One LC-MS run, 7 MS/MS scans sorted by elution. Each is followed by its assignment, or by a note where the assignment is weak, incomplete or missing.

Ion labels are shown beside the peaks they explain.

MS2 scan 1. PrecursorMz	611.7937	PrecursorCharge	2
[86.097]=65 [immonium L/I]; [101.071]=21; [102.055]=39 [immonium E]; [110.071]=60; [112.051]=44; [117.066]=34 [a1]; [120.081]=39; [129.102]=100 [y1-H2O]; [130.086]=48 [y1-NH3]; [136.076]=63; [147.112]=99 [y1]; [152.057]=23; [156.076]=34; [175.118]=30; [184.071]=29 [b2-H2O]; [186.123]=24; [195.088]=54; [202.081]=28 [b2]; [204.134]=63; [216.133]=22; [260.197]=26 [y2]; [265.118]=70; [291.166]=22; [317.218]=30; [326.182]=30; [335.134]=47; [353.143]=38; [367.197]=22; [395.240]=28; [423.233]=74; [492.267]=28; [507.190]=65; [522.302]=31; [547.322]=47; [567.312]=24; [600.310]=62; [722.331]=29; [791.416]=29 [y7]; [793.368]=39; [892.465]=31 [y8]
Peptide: (+57.02)-SGETTTAEEIK
Assignment confidence: moderate
Observed mass: 1221.573 Da

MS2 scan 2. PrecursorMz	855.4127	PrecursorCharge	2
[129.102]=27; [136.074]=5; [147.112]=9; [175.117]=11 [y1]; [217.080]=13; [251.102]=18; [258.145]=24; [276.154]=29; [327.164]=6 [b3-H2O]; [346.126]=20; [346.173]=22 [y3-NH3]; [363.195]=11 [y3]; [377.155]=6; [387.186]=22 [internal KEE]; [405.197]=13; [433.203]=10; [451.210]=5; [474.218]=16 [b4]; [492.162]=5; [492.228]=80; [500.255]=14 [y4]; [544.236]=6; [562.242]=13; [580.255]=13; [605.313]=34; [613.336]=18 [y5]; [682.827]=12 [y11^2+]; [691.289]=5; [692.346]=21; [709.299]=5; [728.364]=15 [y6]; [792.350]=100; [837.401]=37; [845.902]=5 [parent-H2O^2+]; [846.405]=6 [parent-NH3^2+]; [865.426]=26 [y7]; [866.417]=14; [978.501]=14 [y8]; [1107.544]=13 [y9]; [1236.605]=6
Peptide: SKEEQELHDIHSTR via the M+1 peak
Assignment confidence: high
Next best: SKEEQ(+0.98)ELHDIHSTR (very low)
The extra dalton could be deamidation or an isotope peak.
Organism: Mus musculus
Observed mass: 1708.811 Da (M+1 peak)

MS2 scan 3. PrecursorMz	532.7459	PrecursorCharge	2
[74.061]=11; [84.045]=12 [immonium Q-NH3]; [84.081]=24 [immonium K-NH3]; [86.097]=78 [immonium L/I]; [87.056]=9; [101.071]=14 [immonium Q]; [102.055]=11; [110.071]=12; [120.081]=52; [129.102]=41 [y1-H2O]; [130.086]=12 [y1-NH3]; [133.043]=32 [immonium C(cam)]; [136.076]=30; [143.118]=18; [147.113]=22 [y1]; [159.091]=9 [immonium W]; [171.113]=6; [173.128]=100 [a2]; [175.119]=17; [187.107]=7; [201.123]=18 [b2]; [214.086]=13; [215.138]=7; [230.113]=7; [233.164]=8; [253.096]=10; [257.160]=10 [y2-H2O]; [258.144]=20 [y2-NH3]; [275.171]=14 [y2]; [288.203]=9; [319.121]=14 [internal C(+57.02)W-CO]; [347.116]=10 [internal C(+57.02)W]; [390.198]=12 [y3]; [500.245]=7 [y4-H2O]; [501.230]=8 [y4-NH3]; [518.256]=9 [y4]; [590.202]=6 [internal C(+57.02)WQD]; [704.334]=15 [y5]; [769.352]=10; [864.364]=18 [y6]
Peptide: SLC(+57.02)WQDQK
Assignment confidence: very high
Organism: Mus musculus
Observed mass: 1063.477 Da

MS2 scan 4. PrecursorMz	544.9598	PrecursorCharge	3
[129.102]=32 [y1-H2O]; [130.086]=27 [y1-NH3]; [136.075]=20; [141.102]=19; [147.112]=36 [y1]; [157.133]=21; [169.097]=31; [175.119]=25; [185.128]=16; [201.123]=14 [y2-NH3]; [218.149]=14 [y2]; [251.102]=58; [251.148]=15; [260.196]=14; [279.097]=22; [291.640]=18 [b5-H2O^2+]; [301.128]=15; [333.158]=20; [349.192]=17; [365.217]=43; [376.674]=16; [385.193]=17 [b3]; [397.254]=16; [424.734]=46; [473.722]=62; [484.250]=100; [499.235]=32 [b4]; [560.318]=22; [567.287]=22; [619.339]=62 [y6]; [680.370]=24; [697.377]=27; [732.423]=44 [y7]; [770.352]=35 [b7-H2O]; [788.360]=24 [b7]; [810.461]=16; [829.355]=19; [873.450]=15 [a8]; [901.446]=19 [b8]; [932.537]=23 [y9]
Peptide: (+57.02)-RGNNTTSLLSQSVAK
Assignment confidence: low
Observed mass: 1631.858 Da

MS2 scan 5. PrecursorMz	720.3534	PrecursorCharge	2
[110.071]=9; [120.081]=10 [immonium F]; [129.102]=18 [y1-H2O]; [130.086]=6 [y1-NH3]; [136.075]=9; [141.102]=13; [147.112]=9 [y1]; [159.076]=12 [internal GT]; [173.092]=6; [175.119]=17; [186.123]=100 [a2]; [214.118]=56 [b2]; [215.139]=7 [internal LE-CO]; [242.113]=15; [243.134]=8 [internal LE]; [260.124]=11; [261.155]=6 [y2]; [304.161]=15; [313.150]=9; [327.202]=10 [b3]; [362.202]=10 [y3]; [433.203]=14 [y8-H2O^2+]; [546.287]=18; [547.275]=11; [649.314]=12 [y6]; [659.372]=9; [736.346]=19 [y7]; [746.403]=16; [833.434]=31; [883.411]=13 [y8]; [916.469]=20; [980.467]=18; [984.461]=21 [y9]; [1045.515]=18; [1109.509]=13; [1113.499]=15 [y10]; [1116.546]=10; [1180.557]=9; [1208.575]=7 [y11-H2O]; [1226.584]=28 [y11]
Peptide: (+57.02)-GVLETFSGTETNK
Assignment confidence: moderate
Observed mass: 1438.692 Da

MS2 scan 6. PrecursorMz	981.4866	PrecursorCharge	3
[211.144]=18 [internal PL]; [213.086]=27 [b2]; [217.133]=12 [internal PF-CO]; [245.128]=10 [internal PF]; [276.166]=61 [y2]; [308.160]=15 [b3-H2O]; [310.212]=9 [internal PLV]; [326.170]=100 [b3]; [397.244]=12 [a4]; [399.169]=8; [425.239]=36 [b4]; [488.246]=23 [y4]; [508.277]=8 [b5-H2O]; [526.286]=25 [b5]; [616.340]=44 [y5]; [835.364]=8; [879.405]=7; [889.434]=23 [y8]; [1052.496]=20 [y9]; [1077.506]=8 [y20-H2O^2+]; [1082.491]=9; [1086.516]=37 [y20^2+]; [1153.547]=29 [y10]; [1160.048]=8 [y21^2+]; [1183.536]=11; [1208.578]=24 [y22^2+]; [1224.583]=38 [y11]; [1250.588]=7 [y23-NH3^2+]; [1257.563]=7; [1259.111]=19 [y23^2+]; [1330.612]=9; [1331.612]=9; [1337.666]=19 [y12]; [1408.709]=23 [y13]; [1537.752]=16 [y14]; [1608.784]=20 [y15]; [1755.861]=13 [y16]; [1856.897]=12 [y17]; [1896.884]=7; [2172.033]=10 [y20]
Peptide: DPLVTPFPSMTFAEALATYGTDKPDTR via the M+1 peak
Assignment confidence: very high
Organism: Mus musculus
Observed mass: 2941.438 Da (M+1 peak)

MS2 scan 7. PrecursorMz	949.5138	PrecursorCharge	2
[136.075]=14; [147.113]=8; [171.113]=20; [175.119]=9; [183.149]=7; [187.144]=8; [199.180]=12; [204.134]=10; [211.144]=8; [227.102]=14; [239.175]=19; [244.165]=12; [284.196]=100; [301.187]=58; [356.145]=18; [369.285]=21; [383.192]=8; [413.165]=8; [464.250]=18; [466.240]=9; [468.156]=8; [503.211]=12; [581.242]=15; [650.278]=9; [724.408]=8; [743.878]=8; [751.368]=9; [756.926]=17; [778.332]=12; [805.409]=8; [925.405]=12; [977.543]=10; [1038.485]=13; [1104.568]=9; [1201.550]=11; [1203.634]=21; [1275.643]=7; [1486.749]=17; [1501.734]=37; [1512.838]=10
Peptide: unidentified
Observed mass: 1897.013 Da

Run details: The sample was obtained from Mus musculus. Sample conditions: genotype: wild type. Cleavage enzyme: trypsin. The instrument was Q Exactive Plus, and the fragmentation method was HCD.